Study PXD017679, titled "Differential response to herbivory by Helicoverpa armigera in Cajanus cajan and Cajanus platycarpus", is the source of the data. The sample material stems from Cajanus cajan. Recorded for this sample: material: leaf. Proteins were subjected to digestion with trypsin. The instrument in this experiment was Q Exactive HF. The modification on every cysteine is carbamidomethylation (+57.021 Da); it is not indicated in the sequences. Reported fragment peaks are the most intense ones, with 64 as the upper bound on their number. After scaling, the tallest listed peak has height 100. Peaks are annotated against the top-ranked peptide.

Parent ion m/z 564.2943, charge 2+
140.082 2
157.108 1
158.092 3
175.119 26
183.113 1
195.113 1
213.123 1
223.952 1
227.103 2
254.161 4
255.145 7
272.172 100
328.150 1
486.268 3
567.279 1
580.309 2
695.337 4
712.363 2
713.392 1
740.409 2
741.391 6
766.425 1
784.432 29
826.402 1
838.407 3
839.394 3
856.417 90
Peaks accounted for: 157.11 is y1-H2O, 158.09 is y1-NH3, 175.12 is y1, 227.10 is PE internal, 254.16 is y2-H2O, 255.15 is y2-NH3, 272.17 is y2, 328.15 is PET internal, 486.27 is TLRD internal, 567.28 is b6-H2O, 712.36 is PETLRD internal, 713.39 is a7, 740.41 is y6-NH3, 741.39 is b7, 838.41 is b8-H2O, 839.39 is b8-NH3, 856.42 is b8
Candidate sequences: {"GSPETLRDPR": 0.90}
Modifications: none
Chemical formula: C46H78N16O17
Backbone bonds with an ion: 3 of 9
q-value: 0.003
Residues whose order the peaks leave open: G1-R7